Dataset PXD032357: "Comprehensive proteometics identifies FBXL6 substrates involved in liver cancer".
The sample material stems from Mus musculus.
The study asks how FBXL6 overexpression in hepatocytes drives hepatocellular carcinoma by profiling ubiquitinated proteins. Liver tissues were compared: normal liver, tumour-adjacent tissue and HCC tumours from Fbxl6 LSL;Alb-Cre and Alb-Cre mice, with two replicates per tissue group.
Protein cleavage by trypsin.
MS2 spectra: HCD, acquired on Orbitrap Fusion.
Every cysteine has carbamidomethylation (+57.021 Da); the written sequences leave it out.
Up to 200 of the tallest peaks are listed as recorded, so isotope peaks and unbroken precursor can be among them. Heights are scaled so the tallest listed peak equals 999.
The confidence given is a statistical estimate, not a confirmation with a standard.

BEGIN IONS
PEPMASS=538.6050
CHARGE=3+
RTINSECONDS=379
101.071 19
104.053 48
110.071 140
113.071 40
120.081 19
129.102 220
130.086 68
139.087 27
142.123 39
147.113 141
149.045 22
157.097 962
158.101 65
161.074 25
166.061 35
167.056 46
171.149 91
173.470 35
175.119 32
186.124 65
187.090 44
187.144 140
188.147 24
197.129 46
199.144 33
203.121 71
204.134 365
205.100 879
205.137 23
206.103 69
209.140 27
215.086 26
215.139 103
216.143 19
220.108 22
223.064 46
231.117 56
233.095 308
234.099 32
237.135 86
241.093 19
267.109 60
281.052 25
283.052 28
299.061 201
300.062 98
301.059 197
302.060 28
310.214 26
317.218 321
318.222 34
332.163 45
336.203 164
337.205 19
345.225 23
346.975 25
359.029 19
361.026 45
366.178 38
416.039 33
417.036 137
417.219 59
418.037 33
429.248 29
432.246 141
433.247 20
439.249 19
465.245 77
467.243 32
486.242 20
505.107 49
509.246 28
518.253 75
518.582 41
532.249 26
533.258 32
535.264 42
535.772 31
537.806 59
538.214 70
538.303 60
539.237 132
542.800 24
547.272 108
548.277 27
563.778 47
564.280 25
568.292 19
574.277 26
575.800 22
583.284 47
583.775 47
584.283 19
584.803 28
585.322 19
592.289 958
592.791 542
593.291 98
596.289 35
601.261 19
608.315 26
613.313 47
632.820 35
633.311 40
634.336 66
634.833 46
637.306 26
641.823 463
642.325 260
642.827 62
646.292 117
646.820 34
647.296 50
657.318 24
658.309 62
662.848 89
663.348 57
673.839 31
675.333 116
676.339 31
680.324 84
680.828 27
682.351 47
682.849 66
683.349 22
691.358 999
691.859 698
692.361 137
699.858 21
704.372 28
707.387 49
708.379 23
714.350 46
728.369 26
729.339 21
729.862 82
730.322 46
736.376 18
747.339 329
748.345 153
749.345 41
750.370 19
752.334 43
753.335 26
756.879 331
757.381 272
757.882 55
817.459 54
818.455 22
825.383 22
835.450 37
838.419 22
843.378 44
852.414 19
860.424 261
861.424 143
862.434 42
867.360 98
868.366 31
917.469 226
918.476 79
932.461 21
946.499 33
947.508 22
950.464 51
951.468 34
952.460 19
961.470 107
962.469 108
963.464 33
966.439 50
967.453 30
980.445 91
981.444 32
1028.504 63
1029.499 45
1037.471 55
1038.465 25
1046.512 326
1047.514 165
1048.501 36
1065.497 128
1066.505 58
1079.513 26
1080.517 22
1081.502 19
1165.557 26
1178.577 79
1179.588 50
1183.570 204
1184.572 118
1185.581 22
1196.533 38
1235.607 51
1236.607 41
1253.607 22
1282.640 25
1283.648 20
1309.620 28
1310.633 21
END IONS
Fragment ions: Imm-Q (101.071) | Imm-M (104.053) | Imm-H (110.071) | y_1-H2O (129.102) | y_1-NH3 (130.086) | y_1 (147.113) | int. VV-CO (171.149) | y_2-H2O (186.124) | int. VV (199.144) | int. MV-CO (203.121) | y_2 (204.134) | a_2 (205.100) | y_2 isotope (205.137) | a_2 isotope (206.103) | int. VH-CO (209.140) | b_2-H2O (215.086) | int. MV (231.117) | b_2 (233.095) | b_2 isotope (234.099) | int. VH (237.135) | int. HE (267.109) | y_3 (317.218) | y_3 isotope (318.222) | b_3 (332.163) | int. VVH (336.203) | int. VVH isotope (337.205) | int. VHE (366.178) | y_4 (432.246) | y_4 isotope (433.247) | int. VVHE (465.245) | int. MVVH (467.243) | int. HEK[+114.0429] (509.246) | y_5 (547.272) | y_5 isotope (548.277) | b_5 (568.292) | y_9-H2O(2+) (583.284) | y_9-NH3(2+) (583.775) | y_9(2+) (592.289) | y_9(2+) isotope (592.791) | y_9(2+) 2nd isotope (593.291) | int. K[+114.0429]QDD (601.261) | int. VHEK[+114.0429] (608.315) | y_10-H2O(2+) (632.820) | y_10-NH3(2+) (633.311) | int. HEK[+114.0429]Q (637.306) | y_10(2+) (641.823) | y_10(2+) isotope (642.325) | y_10(2+) 2nd isotope (642.827) | y_6-H2O (657.318) | y_6-NH3 (658.309) | y_6 (675.333) | y_6 isotope (676.339) | y_11-H2O(2+) (682.351) | y_11-NH3(2+) (682.849) | y_11-NH3(2+) isotope (683.349) | y_11(2+) (691.358) | y_11(2+) isotope (691.859) | y_11(2+) 2nd isotope (692.361) | y_12(2+) (756.879) | y_12(2+) isotope (757.381) | y_12(2+) 2nd isotope (757.882) | y_7 (917.469) | y_7 isotope (918.476) | y_8-H2O (1028.504) | y_8-H2O isotope (1029.499) | y_8 (1046.512) | y_8 isotope (1047.514) | y_9-H2O (1165.557) | y_9 (1183.570) | y_9 isotope (1184.572) | y_9 2nd isotope (1185.581) | y_10 (1282.640) | y_10 isotope (1283.648)
Peptide: TMVVHEK[+114.0429]QDDLGK (99%)
PTMs: a diglycine remnant of ubiquitin on K7
Elemental formula: C67H112N20O24S
Precursor error: +3.3 ppm
Share of listed intensity explained: 59%
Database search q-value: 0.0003
Source protein: Superoxide dismutase [Cu-Zn] (Sod1, P08228)
Taxon: Mus musculus
Measured neutral mass: 1612.793 Da
Stretches of unproven order: none